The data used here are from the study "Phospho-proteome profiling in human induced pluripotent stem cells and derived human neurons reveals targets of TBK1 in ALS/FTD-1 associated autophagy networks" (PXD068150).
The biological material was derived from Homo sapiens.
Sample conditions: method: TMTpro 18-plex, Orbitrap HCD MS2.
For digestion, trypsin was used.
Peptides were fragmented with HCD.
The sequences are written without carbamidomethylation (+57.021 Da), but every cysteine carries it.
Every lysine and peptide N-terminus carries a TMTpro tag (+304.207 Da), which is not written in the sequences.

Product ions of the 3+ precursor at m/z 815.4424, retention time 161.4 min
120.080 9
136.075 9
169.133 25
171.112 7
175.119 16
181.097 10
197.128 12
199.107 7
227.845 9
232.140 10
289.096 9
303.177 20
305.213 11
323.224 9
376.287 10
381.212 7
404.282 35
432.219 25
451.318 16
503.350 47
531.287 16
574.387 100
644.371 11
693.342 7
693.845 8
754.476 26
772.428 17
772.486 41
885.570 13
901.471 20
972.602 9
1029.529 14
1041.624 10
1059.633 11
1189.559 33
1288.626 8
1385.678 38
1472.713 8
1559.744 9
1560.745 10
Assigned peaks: 169.133 -> internal PV-CO, 171.112 -> internal VA, 175.119 -> y1, 181.097 -> internal PT-H2O, 197.128 -> internal PV, 199.107 -> internal PT, 232.140 -> y2, 289.096 -> internal CQ, 303.177 -> y3, 305.213 -> intact tag, 376.287 -> a1, 404.282 -> b1, 432.219 -> y4, 503.350 -> b2, 531.287 -> y5, 574.387 -> b3, 644.371 -> y6, 693.342 -> y12^2, 693.845 -> y12^2 M+1, 754.476 -> b5-H2O, 772.428 -> y7, 772.486 -> b5, 885.570 -> b6, 901.471 -> y8, 972.602 -> b7, 1029.529 -> y9, 1041.624 -> b8-H2O, 1059.633 -> b8, 1189.559 -> y10, 1288.626 -> y11, 1385.678 -> y12, 1472.713 -> y13, 1559.744 -> y14, 1560.745 -> y14 M+1
Peptide: VVAPTISSPVCQEQLVEAGR
Posterior probability: 0.99
Runners-up: none in contention
Modifications: only the fixed ones
Elemental formula: C99[13C]7H179N27[15N]2O34S
Mass error: -0.5 ppm
Matched intensity: 92%
Bond coverage: 18 of 19
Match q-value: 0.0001
Organism: Homo sapiens
Residues the ladder does not order: P4-T5